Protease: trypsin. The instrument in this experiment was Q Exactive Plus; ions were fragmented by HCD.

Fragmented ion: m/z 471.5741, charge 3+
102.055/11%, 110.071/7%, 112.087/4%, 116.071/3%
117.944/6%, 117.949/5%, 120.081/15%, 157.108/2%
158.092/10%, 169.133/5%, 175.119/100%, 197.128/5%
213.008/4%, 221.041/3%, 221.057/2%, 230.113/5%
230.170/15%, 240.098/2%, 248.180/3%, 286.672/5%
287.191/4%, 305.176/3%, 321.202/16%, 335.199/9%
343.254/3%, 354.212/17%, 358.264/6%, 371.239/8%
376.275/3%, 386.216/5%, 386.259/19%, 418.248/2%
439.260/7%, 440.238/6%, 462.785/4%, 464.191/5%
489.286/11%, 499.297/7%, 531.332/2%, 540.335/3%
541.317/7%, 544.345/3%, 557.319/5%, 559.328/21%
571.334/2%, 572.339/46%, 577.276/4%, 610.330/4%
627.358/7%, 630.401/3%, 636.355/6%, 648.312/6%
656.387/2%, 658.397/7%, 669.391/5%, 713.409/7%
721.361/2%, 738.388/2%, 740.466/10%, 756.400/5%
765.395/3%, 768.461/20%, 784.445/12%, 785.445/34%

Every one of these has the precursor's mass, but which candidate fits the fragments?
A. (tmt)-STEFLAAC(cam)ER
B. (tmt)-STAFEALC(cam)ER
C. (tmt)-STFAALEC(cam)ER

The answer is (tmt)-STAFEALC(cam)ER, option B.

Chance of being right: 0.99
Assignments:
- immonium E, 102.06
- immonium R-NH3, 112.09
- immonium F, 120.08
- y1-H2O, 157.11
- y1-NH3, 158.09
- y1, 175.12
- whole tag, 230.17
- b2, 418.25
- y3, 464.19
- b3, 489.29
- y4, 577.28
- b4, 636.36
- y5, 648.31
- b5, 765.40